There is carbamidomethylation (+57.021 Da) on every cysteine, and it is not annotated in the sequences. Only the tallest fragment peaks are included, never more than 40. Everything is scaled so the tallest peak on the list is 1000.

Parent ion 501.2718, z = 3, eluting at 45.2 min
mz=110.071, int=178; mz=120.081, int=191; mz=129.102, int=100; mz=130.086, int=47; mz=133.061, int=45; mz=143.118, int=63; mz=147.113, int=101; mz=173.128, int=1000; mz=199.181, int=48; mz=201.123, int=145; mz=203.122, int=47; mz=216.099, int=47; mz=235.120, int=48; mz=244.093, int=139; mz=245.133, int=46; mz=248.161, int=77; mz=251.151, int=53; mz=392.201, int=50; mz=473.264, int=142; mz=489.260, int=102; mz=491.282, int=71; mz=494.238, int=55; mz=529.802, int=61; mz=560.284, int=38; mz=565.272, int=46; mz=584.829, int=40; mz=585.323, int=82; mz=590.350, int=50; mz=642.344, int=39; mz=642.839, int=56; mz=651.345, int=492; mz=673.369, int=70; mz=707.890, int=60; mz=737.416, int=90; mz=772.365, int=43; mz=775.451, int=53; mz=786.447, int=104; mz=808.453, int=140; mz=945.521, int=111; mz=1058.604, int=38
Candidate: SLDQLHAFVTAATK 0.99
Monoisotopic mass: 1500.7936 Da
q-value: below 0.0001
Measured neutral mass: 1500.794 Da
Order not fixed by the main ion series: D3-Q4, T10-A12
Marked peaks: 173.128 is a2, 651.345 is y12^2, 120.081 is imm F, 110.071 is imm H, 201.123 is b2, 473.264 is y9^2, 808.453 is y8, 244.093 is int. DQ, 945.521 is y9, 147.113 is y1, 129.102 is y1-H2O, 737.416 is y7, 585.323 is y11-NH3^2, 248.161 is y2, 491.282 is y5, 529.802 is y10^2, 707.890 is y13^2, 642.839 is y12-NH3^2, 494.238 is int. DQLH, 251.151 is int. LH, 590.350 is y6, 216.099 is int. DQ-CO, 130.086 is y1-NH3, 584.829 is y11-H2O^2, 642.344 is y12-H2O^2, 1058.604 is y10

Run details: The sample originates from Scophthalmus maximus. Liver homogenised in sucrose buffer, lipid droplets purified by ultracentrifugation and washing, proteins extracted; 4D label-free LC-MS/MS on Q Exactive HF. Proteins were cut into peptides with trypsin. Fragment spectra were generated by HCD and measured on Q Exactive HF.